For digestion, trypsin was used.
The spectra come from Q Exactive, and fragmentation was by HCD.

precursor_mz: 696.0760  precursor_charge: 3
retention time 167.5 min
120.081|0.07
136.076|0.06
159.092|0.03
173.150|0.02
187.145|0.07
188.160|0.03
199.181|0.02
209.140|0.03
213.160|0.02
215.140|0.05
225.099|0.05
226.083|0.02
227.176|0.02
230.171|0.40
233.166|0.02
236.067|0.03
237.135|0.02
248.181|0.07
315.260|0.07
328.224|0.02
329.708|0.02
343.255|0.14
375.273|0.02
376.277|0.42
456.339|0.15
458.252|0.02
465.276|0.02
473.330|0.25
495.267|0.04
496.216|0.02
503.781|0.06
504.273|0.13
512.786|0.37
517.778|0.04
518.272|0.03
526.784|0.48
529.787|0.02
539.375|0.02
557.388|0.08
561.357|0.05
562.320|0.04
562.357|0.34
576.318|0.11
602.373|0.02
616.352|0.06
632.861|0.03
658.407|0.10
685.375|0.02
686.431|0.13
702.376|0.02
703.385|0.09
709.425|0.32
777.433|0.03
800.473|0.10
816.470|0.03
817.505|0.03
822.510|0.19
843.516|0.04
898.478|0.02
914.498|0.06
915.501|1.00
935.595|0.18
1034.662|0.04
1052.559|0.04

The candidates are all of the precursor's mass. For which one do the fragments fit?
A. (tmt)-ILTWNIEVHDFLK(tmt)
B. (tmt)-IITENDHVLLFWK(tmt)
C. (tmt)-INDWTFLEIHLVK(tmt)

(tmt)-IITENDHVLLFWK(tmt), listed as B. Counting the matched b and y ions gives 4 for A, 16 for B and 2 for C.

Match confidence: 0.99
Peak assignments:
915.501: b6
526.784: b7++
376.277: y1
230.171: tag ion
562.357: y2
709.425: y3
822.510: y4
935.595: y5
456.339: b2
343.255: b1
686.431: b4
576.318: b8++
800.473: b5
557.388: b3
187.145: int. IT-CO
120.081: immonium F
315.260: a1
215.140: int. IT
517.778: b7-H2O++
1052.559: b7
1034.662: y6
632.861: b9++
518.272: b7-NH3++
159.092: immonium W
209.140: int. HV-CO
898.478: b6-NH3
227.176: int. LL
539.375: b3-H2O
213.160: int. VL
237.135: int. HV
199.181: int. LL-CO